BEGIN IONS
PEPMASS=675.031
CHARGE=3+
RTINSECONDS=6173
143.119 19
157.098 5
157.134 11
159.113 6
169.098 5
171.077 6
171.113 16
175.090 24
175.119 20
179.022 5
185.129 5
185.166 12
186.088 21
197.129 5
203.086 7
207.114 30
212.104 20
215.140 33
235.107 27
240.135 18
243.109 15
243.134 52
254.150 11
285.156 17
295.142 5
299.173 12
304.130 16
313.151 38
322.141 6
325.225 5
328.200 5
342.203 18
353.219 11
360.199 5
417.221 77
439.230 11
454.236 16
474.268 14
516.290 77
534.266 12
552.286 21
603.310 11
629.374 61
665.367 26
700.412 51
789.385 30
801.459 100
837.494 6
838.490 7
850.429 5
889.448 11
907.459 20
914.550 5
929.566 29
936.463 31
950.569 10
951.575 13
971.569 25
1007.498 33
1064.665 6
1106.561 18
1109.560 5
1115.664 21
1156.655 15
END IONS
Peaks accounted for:
mz,ion
175.090,a2
175.119,y1
203.086,b2
240.135,internal PAA
243.109,internal GQG
295.142,internal PNT-H2O
299.173,internal IGQ
313.151,internal PNT
353.219,internal PAAI
360.199,y3
417.221,y4
516.290,y5
629.374,y6
700.412,y7
801.459,y8
914.550,y9
971.569,y10
1156.655,y12
Rank 1: AMPNTPAAIGQGITAIVGNAR
Confidence: 99%
Explained intensity: 44%
Bonds covered: 11 of 20
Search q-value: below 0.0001
Residues the ladder does not order: A1-M2, P3-I9, G10-Q11, N19-A20
Likely co-fragmented peptide: LEVAFWELGRE [z=2] - b2 243.134, b3 342.203, y4 474.268, y5 603.310, y7 936.463, y8 1007.498, y9 1106.561

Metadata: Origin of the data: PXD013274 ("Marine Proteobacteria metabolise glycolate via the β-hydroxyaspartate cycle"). The sample comes from Paracoccus denitrificans PD1222. The sample: strain: PD1222; material: cells; time: mid-exponential phase; extract: SDS lysate, tryptic peptides (SP3). Protein cleavage by trypsin. Acquisition was done on Q Exactive.